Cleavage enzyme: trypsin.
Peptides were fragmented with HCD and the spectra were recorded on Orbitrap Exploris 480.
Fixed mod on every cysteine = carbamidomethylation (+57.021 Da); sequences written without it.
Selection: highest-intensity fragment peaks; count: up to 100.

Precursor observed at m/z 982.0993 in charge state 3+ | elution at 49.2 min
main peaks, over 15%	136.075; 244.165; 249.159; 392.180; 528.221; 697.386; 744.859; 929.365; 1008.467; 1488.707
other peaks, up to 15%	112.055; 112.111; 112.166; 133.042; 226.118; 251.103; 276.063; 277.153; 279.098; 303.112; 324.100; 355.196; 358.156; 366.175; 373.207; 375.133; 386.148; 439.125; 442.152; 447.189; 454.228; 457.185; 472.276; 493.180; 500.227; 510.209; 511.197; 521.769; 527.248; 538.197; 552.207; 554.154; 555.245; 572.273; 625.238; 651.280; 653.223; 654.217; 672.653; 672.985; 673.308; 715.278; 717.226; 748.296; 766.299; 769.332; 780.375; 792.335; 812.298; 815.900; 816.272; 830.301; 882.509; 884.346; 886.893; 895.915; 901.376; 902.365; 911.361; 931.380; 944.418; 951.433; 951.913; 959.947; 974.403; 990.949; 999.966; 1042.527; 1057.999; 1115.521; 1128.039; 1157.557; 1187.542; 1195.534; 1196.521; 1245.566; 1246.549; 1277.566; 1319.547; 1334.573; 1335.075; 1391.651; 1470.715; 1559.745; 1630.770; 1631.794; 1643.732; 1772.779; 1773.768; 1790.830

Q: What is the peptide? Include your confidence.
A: LYDYCDVPQCAAPSFDCGKPQVEPK (99%)

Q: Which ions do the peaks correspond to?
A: y18++ 1008.467 | y13 1488.707 | int. PQCAA 528.221 | b3 392.180 | a2 249.159 | y13++ 744.859 | y6 697.386 | y2 244.165 | Y immonium 136.075 | b7 929.365 | int. DYCD 554.154 | b2 277.153 | int. PQ 226.118 | b6 830.301 | int. PQC 386.148 | int. DYC 439.125 | int. PQCA 457.185 | y9 1042.527 | y16++ 895.915 | y19++ 1057.999 | y21++ 1195.534 | y18-NH3++ 999.966 | y14++ 780.375 | y20++ 1115.521 | y14 1559.745 | a4 527.248 | int. CDV 375.133 | int. CD 276.063 | y10 1157.557 | y16-H2O++ 886.893 | a7 901.376 | int. YCDV 538.197 | y15 1630.770 | y12 1391.651 | int. YD 279.098 | y3-H2O 355.196 | y16-NH3 1773.768 | y3 373.207 | b4 555.245 | int. PQVE 454.228 | int. YC 324.100 | y16 1790.830 | b7-H2O 911.361 | b5 715.278 | int. YD-CO 251.103 | y17-NH3++ 951.433 | C(cam) immonium 133.042 | y13-H2O 1470.715 | int. CAA 303.112 | y23++ 1334.573 | y15++ 815.900 | y17++ 959.947 | y8 882.509 | b6-H2O 812.298 | y9++ 521.769 | y4 472.276 | int. PSFD 447.189